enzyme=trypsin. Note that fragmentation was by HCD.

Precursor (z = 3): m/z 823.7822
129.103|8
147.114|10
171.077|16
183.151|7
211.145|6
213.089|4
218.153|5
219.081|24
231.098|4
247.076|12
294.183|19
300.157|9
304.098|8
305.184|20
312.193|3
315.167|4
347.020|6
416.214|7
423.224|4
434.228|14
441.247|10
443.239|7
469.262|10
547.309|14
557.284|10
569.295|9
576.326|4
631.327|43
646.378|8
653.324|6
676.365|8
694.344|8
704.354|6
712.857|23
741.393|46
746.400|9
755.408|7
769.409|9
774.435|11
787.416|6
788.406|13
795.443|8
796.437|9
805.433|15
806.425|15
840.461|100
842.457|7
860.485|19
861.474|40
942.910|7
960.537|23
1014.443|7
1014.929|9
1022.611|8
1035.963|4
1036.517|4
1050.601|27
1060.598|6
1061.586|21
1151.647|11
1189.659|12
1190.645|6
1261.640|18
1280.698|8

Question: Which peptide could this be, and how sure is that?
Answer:
1) VALRGEDVPLTEQTVSQVLQ[+0.9840]SAK - secure, 99%

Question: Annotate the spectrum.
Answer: 129.10 = y1-H2O, 147.11 = y1, 183.15 = internal PL-CO, 211.15 = internal PL, 213.09 = internal TE-H2O, 218.15 = y2, 231.10 = internal TE, 294.18 = internal PLT-H2O, 305.18 = y3, 312.19 = internal PLT, 315.17 = internal VSQ, 416.21 = y4-H2O, 434.23 = y4, 469.26 = b9^2, 547.31 = y5, 569.30 = internal PLTEQ, 576.33 = b11^2, 646.38 = y6, 741.39 = b7, 746.40 = b14-H2O^2, 755.41 = b14^2, 774.44 = y7, 796.44 = b15-NH3^2, 806.43 = y15-H2O^2, 840.46 = b8, 861.47 = y8, 960.54 = y9, 1022.61 = a10, 1050.60 = b10, 1061.59 = y10, 1151.65 = b11, 1189.66 = y11, 1280.70 = b12

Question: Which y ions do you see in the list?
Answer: y1, y2, y3, y4, y5, y6, y7, y8, y9, y10 and y11.

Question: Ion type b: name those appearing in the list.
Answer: b7, b8, b9, b10, b11, b12 and b14.

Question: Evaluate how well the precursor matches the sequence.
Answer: That is an error of +5.1 ppm, since the calculated m/z is 823.7780.